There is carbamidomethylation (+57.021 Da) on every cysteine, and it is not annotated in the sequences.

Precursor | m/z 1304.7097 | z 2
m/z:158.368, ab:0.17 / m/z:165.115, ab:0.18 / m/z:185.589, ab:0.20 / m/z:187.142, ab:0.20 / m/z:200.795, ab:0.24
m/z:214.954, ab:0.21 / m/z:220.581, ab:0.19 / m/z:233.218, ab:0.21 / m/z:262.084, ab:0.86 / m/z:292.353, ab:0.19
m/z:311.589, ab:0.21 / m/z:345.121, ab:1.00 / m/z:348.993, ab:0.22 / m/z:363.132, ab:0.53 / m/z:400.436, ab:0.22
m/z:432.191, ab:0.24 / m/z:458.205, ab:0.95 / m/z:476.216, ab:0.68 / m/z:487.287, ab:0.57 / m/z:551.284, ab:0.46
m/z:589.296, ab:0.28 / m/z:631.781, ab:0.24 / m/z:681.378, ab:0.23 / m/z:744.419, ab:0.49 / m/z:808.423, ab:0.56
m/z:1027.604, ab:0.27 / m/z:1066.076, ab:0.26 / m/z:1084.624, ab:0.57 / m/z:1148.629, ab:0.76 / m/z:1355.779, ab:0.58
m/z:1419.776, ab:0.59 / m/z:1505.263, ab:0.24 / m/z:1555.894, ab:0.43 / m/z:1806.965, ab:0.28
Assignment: NM[+15.9949]TIISTLVSLGTLGGLLGTVSGM[+15.9949]IK (prob. 0.90)
Modified residues: oxidation on M2 and oxidation on M24
Monoisotopic mass: 2607.4227 Da
Error: -6.8 ppm
Intensity explained: 67%
Cleavages seen: 8 of 25
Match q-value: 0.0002
Protein match: MotA/TolQ/ExbB proton channel (Fjoh_0493, A5FMP4)
Protein positions: 174-199
Peak annotations:
262.084: b2
345.121: b3-H2O
363.132: b3
458.205: b4-H2O
476.216: b4
487.287: y5-CH4SO
551.284: y5
589.296: b5
744.419: y8-CH4SO
808.423: y8
1027.604: y11-CH4SO
1148.629: y12
1355.779: y15-CH4SO
1419.776: y15
1555.894: y17-CH4SO

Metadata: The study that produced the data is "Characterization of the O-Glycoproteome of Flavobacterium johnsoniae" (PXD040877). This sample is of Flavobacterium johnsoniae UW101 origin. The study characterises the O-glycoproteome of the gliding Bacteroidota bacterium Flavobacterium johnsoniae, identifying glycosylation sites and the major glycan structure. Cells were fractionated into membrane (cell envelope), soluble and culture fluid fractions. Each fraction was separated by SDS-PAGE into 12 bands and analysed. Conditions of this sample: strain: UW101; material: soluble fraction; extract: SDS-PAGE gel bands, trypsin digest. The protein sample was treated with trypsin for digestion. Run on Orbitrap Fusion Lumos.